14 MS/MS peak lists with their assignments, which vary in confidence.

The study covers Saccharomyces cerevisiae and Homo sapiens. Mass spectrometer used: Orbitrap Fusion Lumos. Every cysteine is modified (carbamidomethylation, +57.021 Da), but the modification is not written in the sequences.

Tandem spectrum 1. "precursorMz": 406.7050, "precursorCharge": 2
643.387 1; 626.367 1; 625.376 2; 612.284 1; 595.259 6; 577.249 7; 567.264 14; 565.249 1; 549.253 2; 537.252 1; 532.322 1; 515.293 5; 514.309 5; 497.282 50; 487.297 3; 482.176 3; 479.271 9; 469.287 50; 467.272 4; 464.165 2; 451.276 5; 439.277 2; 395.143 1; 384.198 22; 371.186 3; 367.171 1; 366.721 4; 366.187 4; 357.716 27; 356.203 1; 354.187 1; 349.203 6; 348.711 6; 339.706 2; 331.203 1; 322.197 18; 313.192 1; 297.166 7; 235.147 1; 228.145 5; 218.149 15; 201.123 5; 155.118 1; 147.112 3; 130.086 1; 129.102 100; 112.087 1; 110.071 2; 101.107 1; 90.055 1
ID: RAS(ph)SLKA (95%)
Interpreted peaks: 90.055 = y1, 218.149 = y2, 228.145 = b2, 395.143 = b3, 482.176 = b4, 595.259 = b5, 201.123 = y2-NH3, 297.166 = b3-H3PO4, 384.198 = b4-H3PO4, 464.165 = b4-H2O, 497.282 = b5-H3PO4, 577.249 = b5-H2O, 625.376 = b6-H3PO4, 313.192 = b6-H3PO4^2, 567.264 = a5, 357.716 = parent-H3PO4^2, 101.107 = imm K, 112.087 = imm R-NH3

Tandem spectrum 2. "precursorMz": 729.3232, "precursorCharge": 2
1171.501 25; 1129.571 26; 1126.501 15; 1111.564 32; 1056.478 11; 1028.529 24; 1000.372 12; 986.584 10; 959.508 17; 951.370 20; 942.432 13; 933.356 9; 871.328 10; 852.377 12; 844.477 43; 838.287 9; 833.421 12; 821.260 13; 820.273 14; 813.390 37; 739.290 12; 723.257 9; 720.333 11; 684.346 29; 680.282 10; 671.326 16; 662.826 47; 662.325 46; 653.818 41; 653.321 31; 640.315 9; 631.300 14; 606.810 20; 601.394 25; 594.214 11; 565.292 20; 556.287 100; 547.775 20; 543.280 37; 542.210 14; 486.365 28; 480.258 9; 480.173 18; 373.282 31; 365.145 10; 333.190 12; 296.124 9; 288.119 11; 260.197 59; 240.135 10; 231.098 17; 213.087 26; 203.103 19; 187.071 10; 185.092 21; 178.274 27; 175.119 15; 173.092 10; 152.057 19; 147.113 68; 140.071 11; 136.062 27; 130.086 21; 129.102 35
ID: ETTS(ph)DNEDLLIK (95%)
Interpreted peaks: 147.113 = y1, 260.197 = y2, 373.282 = y3, 486.365 = y4, 601.394 = y5, 844.477 = y7, 959.508 = y8, 480.258 = y8^2, 1126.501 = y9, 231.098 = b2, 129.102 = y1-H2O, 130.086 = y1-NH3, 1028.529 = y9-H3PO4, 1129.571 = y10-H3PO4, 565.292 = y10-H3PO4^2, 213.087 = b2-H2O, 203.103 = a2

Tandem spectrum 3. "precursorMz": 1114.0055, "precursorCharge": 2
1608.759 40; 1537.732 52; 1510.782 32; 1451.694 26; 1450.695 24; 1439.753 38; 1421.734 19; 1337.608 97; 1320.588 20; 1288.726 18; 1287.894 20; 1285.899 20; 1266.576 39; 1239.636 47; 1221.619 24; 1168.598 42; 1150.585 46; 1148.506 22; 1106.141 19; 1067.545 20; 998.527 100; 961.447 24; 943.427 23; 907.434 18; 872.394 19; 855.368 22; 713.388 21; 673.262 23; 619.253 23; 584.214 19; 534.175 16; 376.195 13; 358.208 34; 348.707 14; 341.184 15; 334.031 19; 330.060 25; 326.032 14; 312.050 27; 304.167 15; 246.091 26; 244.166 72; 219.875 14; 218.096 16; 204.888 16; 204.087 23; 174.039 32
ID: NMTNSAASLATS(ph)PTSNQLNPK (98%)
Interpreted peaks: 244.166 = y2, 358.208 = y3, 713.388 = y6, 998.527 = y9, 1266.576 = y11, 1337.608 = y12, 1450.695 = y13, 1537.732 = y14, 1608.759 = y15, 246.091 = b2, 619.253 = b6, 961.447 = b10, 341.184 = y3-NH3, 1067.545 = y10-H3PO4, 1148.506 = y10-NH3, 1168.598 = y11-H3PO4, 1239.636 = y12-H3PO4, 1320.588 = y12-NH3, 1439.753 = y14-H3PO4, 1510.782 = y15-H3PO4, 673.262 = b7-NH3, 872.394 = b9-H2O, 943.427 = b10-H2O, 218.096 = a2, 1451.694 = y13 isotope

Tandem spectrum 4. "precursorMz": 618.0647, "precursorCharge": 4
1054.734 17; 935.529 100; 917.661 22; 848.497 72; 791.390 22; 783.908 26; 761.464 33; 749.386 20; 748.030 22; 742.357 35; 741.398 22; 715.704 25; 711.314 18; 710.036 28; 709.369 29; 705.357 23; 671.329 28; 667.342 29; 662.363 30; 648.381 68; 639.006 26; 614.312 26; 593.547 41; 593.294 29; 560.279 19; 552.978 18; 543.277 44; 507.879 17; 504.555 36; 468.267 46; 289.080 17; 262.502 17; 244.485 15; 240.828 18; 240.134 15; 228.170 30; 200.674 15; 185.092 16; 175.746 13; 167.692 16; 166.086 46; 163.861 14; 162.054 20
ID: VKETPLHS(ph)SSSTSLSSLFRPTK (35%); else VKET(ph)PLHSSSSTSLSSLFRPTK (30%); else VKETPLHSS(ph)SSTSLSSLFRPTK (15%); else VKETPLHSSS(ph)STSLSSLFRPTK (10%)
Interpreted peaks under the best match: 648.381 = y5, 761.464 = y6, 848.497 = y7, 935.529 = y8, 468.267 = y8^2, 662.363 = y12^2, 749.386 = y14^2, 671.329 = y18^3, 748.030 = y20^3, 593.294 = y21^4, 228.170 = b2, 711.314 = b13^2, 783.908 = y15-H3PO4^2, 593.547 = y21^4 isotope

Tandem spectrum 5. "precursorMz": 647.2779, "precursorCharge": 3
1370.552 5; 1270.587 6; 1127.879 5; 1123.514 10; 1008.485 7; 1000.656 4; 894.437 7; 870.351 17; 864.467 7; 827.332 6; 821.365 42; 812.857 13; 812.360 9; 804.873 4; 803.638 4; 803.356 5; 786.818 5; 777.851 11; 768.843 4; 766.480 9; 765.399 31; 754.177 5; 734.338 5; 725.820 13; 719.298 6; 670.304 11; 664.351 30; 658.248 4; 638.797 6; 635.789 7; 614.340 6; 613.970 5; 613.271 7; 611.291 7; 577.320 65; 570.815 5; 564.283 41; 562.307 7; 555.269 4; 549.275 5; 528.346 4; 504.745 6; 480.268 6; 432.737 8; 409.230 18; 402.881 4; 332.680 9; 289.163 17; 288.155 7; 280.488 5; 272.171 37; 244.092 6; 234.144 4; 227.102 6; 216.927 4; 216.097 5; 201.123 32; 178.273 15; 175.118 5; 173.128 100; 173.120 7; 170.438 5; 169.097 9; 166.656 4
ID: SLSSQS(ph)FDNETSPAHPR (98%)
Interpreted peaks: 175.118 = y1, 272.171 = y2, 409.230 = y3, 480.268 = y4, 577.320 = y5, 289.163 = y5^2, 664.351 = y6, 332.680 = y6^2, 765.399 = y7, 894.437 = y8, 1008.485 = y9, 504.745 = y9^2, 1123.514 = y10, 1270.587 = y11, 635.789 = y11^2, 719.298 = y12^2, 870.351 = y15^2, 201.123 = b2, 288.155 = b3, 670.304 = y12-H3PO4^2, 734.338 = y13-H3PO4^2, 777.851 = y14-H3PO4^2, 821.365 = y15-H3PO4^2, 173.128 = a2, 169.097 = int PA, 216.097 = int SQ, 244.092 = int NE

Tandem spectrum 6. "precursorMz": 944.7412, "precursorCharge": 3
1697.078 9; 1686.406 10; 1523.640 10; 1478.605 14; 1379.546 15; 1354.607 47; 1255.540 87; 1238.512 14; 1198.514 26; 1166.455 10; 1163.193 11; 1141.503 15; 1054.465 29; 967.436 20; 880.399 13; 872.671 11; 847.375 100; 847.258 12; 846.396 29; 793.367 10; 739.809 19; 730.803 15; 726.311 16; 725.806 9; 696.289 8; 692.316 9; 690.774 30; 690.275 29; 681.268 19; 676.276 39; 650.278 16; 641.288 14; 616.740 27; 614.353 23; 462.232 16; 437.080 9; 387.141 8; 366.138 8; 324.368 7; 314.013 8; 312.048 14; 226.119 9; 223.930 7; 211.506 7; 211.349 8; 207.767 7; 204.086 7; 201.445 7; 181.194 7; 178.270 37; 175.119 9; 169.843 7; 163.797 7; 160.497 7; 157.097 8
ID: no peptide assigned

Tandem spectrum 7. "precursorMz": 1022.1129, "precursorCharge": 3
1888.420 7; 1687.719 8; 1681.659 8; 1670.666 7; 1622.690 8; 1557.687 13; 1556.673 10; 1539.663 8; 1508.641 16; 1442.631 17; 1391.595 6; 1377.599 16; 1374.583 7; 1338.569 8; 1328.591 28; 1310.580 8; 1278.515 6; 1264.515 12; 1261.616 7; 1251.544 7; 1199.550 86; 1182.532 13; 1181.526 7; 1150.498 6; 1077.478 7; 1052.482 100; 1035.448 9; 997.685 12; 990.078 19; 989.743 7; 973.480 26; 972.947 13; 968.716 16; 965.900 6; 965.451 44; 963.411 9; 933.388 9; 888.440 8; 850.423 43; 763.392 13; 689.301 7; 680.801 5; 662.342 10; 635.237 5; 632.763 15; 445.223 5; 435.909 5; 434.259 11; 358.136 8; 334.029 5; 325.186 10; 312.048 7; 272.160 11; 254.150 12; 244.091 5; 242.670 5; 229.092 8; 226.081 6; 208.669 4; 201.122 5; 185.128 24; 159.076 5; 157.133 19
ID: LASASSS(ph)LTHNDLMNNEFSDSTNNSSLK (30%); else LASASS(ph)SLTHNDLMNNEFSDSTNNSSLK (30%); else LASAS(ph)SSLTHNDLMNNEFSDSTNNSSLK (20%); else LASASSSLT(ph)HNDLMNNEFSDSTNNSSLK (10%)
Interpreted peaks under the best match: 434.259 = y4, 662.342 = y6, 763.392 = y7, 850.423 = y8, 965.451 = y9, 1052.482 = y10, 1199.550 = y11, 1328.591 = y12, 1442.631 = y13, 1556.673 = y14, 1687.719 = y15, 185.128 = b2, 272.160 = b3, 1035.448 = b10, 1264.515 = b12, 632.763 = b12^2, 1377.599 = b13, 689.301 = b13^2, 1508.641 = b14, 1622.690 = b15, 933.388 = b17^2, 1182.532 = y11-NH3, 1310.580 = y12-H2O, 1539.663 = y14-NH3, 254.150 = b3-H2O, 325.186 = b4-H2O, 157.133 = a2, 159.076 = int AS, 201.122 = int SL, 226.081 = int NE-H2O, 229.092 = int NN, 244.091 = int NE, 358.136 = int NNE, 1557.687 = y14 isotope

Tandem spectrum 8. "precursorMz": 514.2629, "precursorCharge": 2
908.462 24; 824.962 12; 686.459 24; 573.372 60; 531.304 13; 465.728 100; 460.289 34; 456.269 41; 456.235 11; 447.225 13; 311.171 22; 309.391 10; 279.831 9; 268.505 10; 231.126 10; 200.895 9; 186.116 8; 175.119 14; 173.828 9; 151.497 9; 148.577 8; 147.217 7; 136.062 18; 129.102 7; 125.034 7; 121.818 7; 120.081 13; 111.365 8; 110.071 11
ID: S(ph)SSILTLAR (50%); else SS(ph)SILTLAR (35%); else SSS(ph)ILTLAR (15%)
Interpreted peaks under the best match: 175.119 = y1, 460.289 = y4, 573.372 = y5, 686.459 = y6

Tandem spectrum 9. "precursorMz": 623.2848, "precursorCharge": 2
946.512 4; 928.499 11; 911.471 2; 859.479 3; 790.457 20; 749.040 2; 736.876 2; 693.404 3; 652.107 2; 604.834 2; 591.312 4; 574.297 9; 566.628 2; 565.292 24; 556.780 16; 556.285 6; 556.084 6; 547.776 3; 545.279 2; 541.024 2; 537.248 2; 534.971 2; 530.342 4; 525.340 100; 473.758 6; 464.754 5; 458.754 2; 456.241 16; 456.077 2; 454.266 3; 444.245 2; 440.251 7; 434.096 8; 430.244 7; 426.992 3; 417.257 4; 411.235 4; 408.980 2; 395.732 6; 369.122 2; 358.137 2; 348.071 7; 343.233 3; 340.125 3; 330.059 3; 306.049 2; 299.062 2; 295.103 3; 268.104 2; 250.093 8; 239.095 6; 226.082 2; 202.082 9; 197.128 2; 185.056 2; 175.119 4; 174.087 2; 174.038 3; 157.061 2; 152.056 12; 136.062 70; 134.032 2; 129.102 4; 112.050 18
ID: SNSS(ph)PYLNKR (98%)
Interpreted peaks: 175.119 = y1, 417.257 = y3, 530.342 = y4, 693.404 = y5, 790.457 = y6, 395.732 = y6^2, 202.082 = b2, 859.479 = y7-H3PO4, 430.244 = y7-H3PO4^2, 946.512 = y8-H3PO4, 473.758 = y8-H3PO4^2, 185.056 = b2-NH3, 358.137 = b4-H3PO4, 174.087 = a2, 574.297 = parent-H3PO4^2

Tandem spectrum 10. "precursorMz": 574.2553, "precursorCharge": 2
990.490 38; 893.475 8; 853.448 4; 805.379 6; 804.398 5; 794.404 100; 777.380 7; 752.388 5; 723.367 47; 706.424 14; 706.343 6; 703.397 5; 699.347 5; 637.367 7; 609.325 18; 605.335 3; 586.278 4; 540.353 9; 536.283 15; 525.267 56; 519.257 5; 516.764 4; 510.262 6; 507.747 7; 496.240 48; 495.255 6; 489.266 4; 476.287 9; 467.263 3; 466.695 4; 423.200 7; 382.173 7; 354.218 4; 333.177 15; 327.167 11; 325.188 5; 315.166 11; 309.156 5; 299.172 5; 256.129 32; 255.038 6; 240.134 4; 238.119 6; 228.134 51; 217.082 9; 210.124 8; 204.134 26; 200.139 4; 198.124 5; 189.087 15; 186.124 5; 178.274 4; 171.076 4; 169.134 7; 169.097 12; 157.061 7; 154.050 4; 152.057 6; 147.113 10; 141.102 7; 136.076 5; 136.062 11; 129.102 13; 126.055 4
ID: SS(ph)VANIYEGK (75%); else S(ph)SVANIYEGK (25%)
Interpreted peaks under the best match: 147.113 = y1, 204.134 = y2, 333.177 = y3, 496.240 = y4, 609.325 = y5, 723.367 = y6, 794.404 = y7, 893.475 = y8, 255.038 = b2, 129.102 = y1-H2O, 186.124 = y2-H2O, 315.166 = y3-H2O, 706.343 = y6-NH3, 777.380 = y7-NH3, 157.061 = b2-H3PO4, 256.129 = b3-H3PO4, 327.167 = b4-H3PO4, 525.267 = parent-H3PO4^2, 200.139 = int NI-CO, 228.134 = int NI, 299.172 = int ANI, 136.076 = imm Y

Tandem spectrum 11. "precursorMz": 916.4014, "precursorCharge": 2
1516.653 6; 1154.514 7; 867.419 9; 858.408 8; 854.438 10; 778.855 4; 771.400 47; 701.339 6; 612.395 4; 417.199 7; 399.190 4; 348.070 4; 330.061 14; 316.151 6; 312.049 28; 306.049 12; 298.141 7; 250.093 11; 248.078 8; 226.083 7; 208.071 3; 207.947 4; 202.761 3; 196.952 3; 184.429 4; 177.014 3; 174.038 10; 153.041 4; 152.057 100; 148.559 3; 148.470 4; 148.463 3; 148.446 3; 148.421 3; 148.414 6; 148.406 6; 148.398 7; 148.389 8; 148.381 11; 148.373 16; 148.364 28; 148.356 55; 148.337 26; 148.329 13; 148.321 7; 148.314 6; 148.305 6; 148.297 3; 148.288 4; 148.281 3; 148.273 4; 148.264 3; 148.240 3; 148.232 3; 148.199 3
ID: unidentified

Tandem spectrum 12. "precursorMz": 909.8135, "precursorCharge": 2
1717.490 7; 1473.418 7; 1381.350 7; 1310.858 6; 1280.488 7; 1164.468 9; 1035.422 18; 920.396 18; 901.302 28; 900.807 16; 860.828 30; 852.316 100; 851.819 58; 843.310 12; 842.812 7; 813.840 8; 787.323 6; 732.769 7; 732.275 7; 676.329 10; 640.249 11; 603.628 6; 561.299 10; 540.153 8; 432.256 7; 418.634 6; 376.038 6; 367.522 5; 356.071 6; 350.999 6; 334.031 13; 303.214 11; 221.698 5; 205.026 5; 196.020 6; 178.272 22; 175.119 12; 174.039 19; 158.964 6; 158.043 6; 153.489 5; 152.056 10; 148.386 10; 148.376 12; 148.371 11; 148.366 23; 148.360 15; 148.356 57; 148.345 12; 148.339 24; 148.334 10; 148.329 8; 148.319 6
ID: QES(ph)DDEDEDDEEKR (99%)
Interpreted peaks: 175.119 = y1, 303.214 = y2, 432.256 = y3, 561.299 = y4, 676.329 = y5, 920.396 = y7, 1035.422 = y8, 1164.468 = y9, 640.249 = y10^2, 732.275 = y12-H3PO4^2, 860.828 = parent-H3PO4^2, 900.807 = parent-H2O^2, 901.302 = parent-NH3^2, 732.769 = y12-H3PO4^2 isotope

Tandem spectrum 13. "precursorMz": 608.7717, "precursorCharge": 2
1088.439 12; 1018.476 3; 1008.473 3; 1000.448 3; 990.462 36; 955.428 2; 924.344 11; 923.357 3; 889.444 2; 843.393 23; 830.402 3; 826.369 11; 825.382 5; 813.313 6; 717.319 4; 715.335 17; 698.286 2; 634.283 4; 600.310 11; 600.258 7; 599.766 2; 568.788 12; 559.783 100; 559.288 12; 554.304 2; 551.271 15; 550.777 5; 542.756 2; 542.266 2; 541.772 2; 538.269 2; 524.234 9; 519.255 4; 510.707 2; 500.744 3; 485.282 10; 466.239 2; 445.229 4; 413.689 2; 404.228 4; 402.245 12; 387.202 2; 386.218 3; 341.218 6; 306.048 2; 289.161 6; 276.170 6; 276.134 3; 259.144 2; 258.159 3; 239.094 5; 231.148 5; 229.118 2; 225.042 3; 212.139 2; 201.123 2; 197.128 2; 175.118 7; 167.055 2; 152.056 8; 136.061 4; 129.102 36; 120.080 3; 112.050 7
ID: KFQDDT(ph)LNR (99%)
Interpreted peaks: 175.118 = y1, 289.161 = y2, 402.245 = y3, 698.286 = y5, 813.313 = y6, 1088.439 = y8, 276.170 = b2, 404.228 = b3, 519.255 = b4, 634.283 = b5, 485.282 = y4-H3PO4, 600.310 = y5-H3PO4, 715.335 = y6-H3PO4, 843.393 = y7-H3PO4, 923.357 = y7-H2O, 924.344 = y7-NH3, 990.462 = y8-H3PO4, 258.159 = b2-H2O, 259.144 = b2-NH3, 386.218 = b3-H2O, 387.202 = b3-NH3, 717.319 = b6-H3PO4, 830.402 = b7-H3PO4, 559.783 = parent-H3PO4^2, 599.766 = parent-H2O^2, 600.258 = parent-NH3^2, 276.134 = int FQ, 120.080 = imm F

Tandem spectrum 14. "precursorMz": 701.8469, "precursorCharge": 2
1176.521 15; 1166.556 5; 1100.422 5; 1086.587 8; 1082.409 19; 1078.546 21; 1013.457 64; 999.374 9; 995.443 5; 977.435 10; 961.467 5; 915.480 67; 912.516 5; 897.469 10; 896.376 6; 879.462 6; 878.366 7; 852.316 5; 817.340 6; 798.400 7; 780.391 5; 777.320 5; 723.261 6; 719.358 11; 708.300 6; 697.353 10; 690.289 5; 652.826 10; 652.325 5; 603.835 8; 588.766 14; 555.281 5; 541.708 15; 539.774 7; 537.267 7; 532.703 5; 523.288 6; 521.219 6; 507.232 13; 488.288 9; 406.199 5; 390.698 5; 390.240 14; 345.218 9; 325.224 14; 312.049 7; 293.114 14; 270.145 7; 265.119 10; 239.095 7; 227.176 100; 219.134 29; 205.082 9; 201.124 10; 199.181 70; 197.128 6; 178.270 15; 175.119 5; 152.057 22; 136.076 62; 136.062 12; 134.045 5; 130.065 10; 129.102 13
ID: no peptide assigned